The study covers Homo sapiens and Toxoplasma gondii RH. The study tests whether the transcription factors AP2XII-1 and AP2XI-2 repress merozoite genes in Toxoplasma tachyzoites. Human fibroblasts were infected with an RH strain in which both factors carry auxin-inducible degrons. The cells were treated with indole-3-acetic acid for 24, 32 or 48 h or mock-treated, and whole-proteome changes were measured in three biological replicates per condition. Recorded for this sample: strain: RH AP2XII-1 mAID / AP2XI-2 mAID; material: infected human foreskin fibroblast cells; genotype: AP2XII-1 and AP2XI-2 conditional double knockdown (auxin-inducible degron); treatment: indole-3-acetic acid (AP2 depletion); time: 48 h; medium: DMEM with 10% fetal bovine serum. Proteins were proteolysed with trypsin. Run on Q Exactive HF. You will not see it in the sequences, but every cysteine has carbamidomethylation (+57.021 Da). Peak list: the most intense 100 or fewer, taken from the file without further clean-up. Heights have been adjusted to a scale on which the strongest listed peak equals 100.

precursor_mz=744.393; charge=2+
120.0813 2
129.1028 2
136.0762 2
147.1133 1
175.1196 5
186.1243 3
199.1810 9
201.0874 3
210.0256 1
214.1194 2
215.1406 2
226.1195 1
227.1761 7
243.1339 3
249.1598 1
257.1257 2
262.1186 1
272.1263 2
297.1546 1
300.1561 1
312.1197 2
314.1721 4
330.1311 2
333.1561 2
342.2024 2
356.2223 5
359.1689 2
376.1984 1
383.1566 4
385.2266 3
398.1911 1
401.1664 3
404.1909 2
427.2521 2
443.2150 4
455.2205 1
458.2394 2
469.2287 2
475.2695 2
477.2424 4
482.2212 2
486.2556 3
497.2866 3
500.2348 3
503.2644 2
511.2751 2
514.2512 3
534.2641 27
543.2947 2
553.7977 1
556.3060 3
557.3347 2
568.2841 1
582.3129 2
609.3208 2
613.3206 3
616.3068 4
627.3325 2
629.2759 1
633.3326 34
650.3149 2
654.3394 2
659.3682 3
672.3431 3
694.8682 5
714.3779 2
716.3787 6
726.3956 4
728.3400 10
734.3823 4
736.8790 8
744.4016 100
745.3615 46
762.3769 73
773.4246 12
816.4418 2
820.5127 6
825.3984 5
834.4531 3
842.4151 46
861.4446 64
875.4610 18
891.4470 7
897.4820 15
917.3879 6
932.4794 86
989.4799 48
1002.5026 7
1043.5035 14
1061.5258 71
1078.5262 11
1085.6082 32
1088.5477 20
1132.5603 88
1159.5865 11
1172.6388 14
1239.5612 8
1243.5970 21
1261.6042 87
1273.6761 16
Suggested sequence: LLEAEAVEVGSTNR
ID confidence: high
Calculated monoisotopic mass: 1486.7627 Da
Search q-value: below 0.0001
Protein's organism: Toxoplasma gondii
Precursor neutral mass: 1486.771 Da
Interpreted peaks: 175.12 (y1 +R), 477.24 (y4 +STN), 534.26 (y5 +G), 633.33 (y6 +V), 762.38 (y7 +E), 861.44 (y8 +V), 932.48 (y9 +A), 1061.53 (y10 +E), 1132.56 (y11 +A), 1261.60 (y12 +E), 227.18 (b2 +LL), 356.22 (b3 +E), 427.25 (b4 +A), 627.33 (b6 +EA), 616.31 (y6-NH3), 1043.50 (y10-H2O), 1243.60 (y12-H2O), 609.32 (b6-H2O), 199.18 (a2), 201.09 (int. EA), 215.14 (int. LE-CO), 243.13 (int. LE), 272.13 (int. AEA), 300.16 (int. EAV), 312.12 (int. EAE-H2O), 314.17 (int. LEA), 330.13 (int. EAE), 401.17 (int. EAEA), 443.22 (int. LEAE)